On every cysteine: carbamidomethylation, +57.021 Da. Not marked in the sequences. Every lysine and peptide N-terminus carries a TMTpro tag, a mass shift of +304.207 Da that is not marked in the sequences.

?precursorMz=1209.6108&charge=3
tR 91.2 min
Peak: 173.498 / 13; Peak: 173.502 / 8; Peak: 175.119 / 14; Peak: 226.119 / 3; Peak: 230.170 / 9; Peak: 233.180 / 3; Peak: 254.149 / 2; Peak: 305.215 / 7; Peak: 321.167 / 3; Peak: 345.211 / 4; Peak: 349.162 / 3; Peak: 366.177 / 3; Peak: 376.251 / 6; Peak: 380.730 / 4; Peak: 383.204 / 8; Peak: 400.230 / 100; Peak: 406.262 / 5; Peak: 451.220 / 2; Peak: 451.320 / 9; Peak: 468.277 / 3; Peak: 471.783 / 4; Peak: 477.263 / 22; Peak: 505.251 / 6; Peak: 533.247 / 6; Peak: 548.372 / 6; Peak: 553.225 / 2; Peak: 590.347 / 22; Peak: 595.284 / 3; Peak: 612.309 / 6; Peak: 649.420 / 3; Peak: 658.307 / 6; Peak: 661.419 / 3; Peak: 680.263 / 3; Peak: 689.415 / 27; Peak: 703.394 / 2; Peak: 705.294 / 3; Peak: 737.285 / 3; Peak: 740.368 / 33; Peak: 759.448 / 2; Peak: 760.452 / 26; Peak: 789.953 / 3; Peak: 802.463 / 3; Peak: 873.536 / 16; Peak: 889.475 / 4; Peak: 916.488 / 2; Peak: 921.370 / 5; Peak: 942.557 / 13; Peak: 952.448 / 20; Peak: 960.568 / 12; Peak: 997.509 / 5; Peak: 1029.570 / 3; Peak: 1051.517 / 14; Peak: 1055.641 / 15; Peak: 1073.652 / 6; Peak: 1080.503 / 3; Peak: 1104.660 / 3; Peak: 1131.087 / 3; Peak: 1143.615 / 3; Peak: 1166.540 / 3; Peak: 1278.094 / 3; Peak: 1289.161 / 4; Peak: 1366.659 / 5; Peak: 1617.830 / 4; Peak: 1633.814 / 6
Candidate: GDLVALSLPSGPGHGDTDGPISLDVPDGAPDPQR
P(correct): 0.99
Formula: C150[13C]7H249N41[15N]2O55
Calculated monoisotopic mass: 3625.8185 Da
Explained intensity: 74%
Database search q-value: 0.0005
Protein: Transmembrane and coiled-coil domain family 2 (Tmcc2, D3ZE26)
Location: 248-281
Precursor neutral mass: 3625.811 Da
Order taken from the database: G1-D2, P9-D16, T17-D18, G19-I21, S22-L23, P26-D27, G28-A29, P30-D31, P32-Q33
What each peak is: 175.119 [y1] | 226.119 [int. PQ] | 305.215 [cleaved tag] | 349.162 [int. GPGH] | 383.204 [y3-NH3] | 400.230 [y3] | 477.263 [b2] | 533.247 [int. PSGPGH] | 553.225 [int. PDGAPD] | 590.347 [b3] | 595.284 [y5-NH3] | 612.309 [y5] | 661.419 [a4] | 689.415 [b4] | 740.368 [y7] | 760.452 [b5] | 873.536 [b6] | 889.475 [b16 2+] | 942.557 [b7-H2O] | 952.448 [y9] | 960.568 [b7] | 997.509 [b18 2+] | 1051.517 [y10] | 1055.641 [b8-H2O] | 1073.652 [b8] | 1131.087 [b21 2+] | 1166.540 [y11] | 1366.659 [y13] | 1633.814 [y16]

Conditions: Sample species: Rattus norvegicus. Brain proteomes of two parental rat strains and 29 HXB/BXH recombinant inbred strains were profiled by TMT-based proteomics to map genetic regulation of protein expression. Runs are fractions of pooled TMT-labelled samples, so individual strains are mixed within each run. Sample details: material: whole brain. For digestion, trypsin was used. Instrument = Orbitrap Fusion; fragmentation = HCD.